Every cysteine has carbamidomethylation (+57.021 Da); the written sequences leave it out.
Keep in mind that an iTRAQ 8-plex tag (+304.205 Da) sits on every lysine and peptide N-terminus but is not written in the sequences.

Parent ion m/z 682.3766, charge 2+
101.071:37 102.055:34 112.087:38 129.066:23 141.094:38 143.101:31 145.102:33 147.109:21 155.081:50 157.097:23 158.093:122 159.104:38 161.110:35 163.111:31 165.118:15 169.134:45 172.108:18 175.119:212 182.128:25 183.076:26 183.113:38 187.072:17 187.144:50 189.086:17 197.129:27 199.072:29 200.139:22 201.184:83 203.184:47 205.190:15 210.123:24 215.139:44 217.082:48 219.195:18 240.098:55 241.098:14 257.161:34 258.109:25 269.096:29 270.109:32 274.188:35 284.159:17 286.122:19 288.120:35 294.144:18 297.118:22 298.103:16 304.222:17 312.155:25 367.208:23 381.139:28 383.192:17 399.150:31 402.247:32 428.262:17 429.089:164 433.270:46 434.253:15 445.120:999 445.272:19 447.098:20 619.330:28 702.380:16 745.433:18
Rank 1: QADTLEQVR
P(correct): 0.99
Mods: only the fixed ones
Monoisotopic mass: 1362.7410 Da
Precursor mass error: -1.7 ppm
Intensity explained: 20%
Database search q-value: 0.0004
Protein match: Rab GTPase-binding effector protein 2 (Rabep2, Q62835)
Residues: 529-537
Precursor neutral mass: 1362.739 Da
Residues the ladder does not order: A2-D3, T4-E6
Fragment assignments:
* 175.119 = y1+
* 158.093 = y1-NH3+
* 433.270 = b1+
* 112.087 = immonium R-NH3
* 101.071 = immonium Q
* 274.188 = y2+
* 102.055 = immonium E
* 257.161 = y2-NH3+
* 402.247 = y3+
* 619.330 = b3+
* 745.433 = y6+
* 702.380 = b4-H2O+

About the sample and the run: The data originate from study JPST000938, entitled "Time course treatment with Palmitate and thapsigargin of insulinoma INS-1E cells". The origin of the sample is Rattus rattus. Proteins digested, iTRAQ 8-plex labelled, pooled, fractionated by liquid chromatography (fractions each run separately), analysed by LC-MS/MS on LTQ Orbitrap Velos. Sample details: material: INS-1E insulinoma cells; strain: INS-1E. Enzymatic digestion was performed using trypsin. How were the spectra acquired? On LTQ Orbitrap Velos, using HCD.